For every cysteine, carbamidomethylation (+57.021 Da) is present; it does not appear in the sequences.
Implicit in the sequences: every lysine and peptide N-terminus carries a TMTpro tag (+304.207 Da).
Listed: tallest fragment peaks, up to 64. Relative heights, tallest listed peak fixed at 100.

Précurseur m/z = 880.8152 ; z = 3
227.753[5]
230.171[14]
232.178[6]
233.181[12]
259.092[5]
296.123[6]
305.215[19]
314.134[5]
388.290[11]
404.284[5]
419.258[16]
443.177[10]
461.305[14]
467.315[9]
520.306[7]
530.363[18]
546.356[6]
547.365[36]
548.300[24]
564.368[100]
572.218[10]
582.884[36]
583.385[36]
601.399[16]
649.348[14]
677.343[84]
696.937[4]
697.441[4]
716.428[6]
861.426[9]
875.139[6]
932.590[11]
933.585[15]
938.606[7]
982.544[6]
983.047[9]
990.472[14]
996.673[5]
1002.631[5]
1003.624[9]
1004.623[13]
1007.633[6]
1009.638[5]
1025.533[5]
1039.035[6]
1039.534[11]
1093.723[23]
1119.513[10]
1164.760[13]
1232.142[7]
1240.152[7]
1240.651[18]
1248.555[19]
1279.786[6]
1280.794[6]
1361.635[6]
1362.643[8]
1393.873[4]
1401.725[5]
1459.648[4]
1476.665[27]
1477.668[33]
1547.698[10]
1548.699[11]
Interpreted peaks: 564.368 [y2 +P(ox)K], 996.673 [y3 +K], 1093.723 [y4 +P], 547.365 [y4²⁺], 1164.760 [y5 +A], 582.884 [y5²⁺], 1279.786 [y6 +D], 696.937 [y7²⁺ +I], 982.544 [y12²⁺], 419.258 [b1 +N], 548.300 [b2 +E], 677.343 [b3 +E], 861.426 [b5 +PS], 990.472 [b6 +E], 1119.513 [b7 +E], 1248.555 [b8 +E], 1361.635 [b9 +I], 1476.665 [b10 +D], 1547.698 [b11 +A], 1039.035 [b13²⁺ +PK], 546.356 [y2-H2O], 1459.648 [b10-NH3], 520.306 [a2], 649.348 [a3], 875.139 [p-NH3³⁺], 259.092 [internal-EE], 296.123 [internal-EPS-H2O], 314.134 [internal-EPS], 443.177 [internal-EEPS], 530.363 [internal-PK], 572.218 [internal-PSEEE], 601.399 [internal-APK], 716.428 [internal-DAPK], 305.215 [cleaved tag], 583.385 [y5²⁺ isotope], 697.441 [y7²⁺ isotope], 983.047 [y12²⁺ isotope], 1039.534 [b13²⁺ isotope], 1280.794 [y6 isotope], 1362.643 [b9 isotope], 1477.668 [b10 isotope], 1548.699 [b11 isotope]
Peptide: NEEPSEEEIDAPKP(ox)K 90%
Modifications: oxidation on P14; Theoretical neutral mass: 2639.4112 Da; Matched intensity: 78%; Cleavages seen: 12 of 14; From protein: Nucleolar RNA helicase 2 (DDX21, Q9NR30); Position in protein: 117-131; Species: Homo sapiens

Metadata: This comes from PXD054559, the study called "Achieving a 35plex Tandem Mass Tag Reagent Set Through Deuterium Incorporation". Sample from Homo sapiens. The sample: material: cells. The proteins were cleaved with trypsin. Peptides were fragmented with HCD.